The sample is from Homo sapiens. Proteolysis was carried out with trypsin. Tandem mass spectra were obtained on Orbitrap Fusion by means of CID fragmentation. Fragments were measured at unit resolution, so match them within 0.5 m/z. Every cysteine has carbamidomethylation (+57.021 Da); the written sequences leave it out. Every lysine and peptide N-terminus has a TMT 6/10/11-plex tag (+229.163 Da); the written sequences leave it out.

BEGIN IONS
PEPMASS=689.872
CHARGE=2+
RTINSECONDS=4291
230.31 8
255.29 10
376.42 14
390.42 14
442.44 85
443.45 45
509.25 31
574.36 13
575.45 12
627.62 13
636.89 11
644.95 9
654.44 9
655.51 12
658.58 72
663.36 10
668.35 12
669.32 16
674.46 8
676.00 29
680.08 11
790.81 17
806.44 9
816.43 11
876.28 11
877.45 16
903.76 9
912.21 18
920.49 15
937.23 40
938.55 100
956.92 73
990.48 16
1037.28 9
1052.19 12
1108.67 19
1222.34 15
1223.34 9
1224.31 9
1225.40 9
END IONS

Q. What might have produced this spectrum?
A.
- CLAFTDVAPR 0.99

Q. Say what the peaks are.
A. y(4) (442.44), y(6) (658.58), b(1) (390.42), b(3) (574.36), y(2)-NH3 (255.29)

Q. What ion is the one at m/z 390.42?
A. At m/z 390.42: b(1), corresponding to the first residue (C), charge 1+.